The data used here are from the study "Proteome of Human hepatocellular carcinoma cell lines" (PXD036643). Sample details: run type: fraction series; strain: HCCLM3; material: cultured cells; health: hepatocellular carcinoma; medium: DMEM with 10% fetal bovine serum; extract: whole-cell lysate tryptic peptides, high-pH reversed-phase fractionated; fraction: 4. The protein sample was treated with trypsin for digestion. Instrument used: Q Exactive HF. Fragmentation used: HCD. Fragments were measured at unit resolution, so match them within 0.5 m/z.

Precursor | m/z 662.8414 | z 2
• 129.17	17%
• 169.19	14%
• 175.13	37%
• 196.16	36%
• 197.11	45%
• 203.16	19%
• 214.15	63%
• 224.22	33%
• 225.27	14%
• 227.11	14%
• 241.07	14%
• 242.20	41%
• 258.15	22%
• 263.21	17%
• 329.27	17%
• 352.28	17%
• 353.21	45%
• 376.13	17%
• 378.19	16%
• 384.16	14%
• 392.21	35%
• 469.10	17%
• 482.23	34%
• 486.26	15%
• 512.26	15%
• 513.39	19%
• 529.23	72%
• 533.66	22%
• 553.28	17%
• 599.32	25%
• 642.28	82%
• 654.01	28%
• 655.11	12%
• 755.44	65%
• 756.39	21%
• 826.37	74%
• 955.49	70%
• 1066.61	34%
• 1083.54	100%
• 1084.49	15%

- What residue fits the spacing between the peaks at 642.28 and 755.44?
  Observed difference: 113.16. Matching residue: leucine or isoleucine (L/I). Residue mass: 113.08.

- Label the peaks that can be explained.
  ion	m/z
y1+	175.13
y3+	392.21
y4+	529.23
y5+	642.28
y6+	755.44
y6++	378.19
y7+	826.37
y8+	955.49
y9+	1083.54
b2+	242.20
y4-NH3+	512.26
b2-H2O+	224.22
b3-H2O+	352.28
b3-NH3+	353.21
b4-NH3+	482.23
b5-NH3+	553.28
a2+ or y2-H2O+	214.15
p-H2O++	654.01
y6+ isotope	756.39
y9+ isotope	1084.49

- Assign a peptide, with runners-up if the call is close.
  QLQEALLHC(+57.02)GR
P(correct): 0.99

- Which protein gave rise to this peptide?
  Dystonin (DST, Q03001), residues 5386 to 5396.

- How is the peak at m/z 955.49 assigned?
  Peak m/z 955.49 -> y8+: the last 8 residues (EALLHCGR), charge 1+.